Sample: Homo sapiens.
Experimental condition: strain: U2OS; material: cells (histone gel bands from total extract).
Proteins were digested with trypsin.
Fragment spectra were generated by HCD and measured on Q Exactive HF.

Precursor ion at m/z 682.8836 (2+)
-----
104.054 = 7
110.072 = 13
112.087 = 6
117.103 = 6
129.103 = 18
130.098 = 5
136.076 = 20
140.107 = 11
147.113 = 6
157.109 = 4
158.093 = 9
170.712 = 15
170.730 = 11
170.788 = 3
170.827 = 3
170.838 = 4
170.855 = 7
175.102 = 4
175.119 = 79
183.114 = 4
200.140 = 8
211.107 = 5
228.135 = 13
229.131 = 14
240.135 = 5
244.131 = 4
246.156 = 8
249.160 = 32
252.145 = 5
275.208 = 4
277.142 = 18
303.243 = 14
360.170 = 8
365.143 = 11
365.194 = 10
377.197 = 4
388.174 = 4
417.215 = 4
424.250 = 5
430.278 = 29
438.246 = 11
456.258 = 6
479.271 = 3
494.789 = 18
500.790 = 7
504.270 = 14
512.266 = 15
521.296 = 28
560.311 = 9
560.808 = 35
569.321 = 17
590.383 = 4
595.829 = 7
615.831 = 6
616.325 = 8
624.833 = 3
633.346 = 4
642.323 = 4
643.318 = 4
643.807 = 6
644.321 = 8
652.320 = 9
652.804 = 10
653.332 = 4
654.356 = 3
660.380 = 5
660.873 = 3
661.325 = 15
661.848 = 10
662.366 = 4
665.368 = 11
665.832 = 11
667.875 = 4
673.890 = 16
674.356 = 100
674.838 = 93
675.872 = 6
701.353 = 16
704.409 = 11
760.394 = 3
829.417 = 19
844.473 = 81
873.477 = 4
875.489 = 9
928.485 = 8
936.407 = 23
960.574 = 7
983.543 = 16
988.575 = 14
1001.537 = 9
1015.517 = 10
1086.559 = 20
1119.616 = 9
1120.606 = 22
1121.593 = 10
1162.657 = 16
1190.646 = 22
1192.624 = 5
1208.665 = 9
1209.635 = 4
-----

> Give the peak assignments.
175.119 [y1]; 246.156 [y2]; 377.197 [y3]; 844.473 [y8]; 500.790 [y9++]; 569.321 [y10++]; 633.346 [y11++]; 228.135 [b2]; 365.194 [b3]; 521.296 [b4]; 875.489 [b8]; 438.246 [b8++]; 988.575 [b9]; 494.789 [b9++]; 1119.616 [b10]; 560.311 [b10++]; 1190.646 [b11]; 595.829 [b11++]; 157.109 [y1-H2O]; 158.093 [y1-NH3]; 229.131 [y2-NH3]; 360.170 [y3-NH3]; 983.543 [y9-NH3]; 1120.606 [y10-NH3]; 560.808 [y10-NH3++]; 624.833 [y11-NH3++]; 211.107 [b2-NH3]; 504.270 [b4-NH3]; 200.140 [a2]; 960.574 [a9]; 1162.657 [a11]; 104.054 [immonium M]; 110.072 [immonium H]; 112.087 [immonium R-NH3]

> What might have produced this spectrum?
VQHRPSGLIMAR
How sure: confident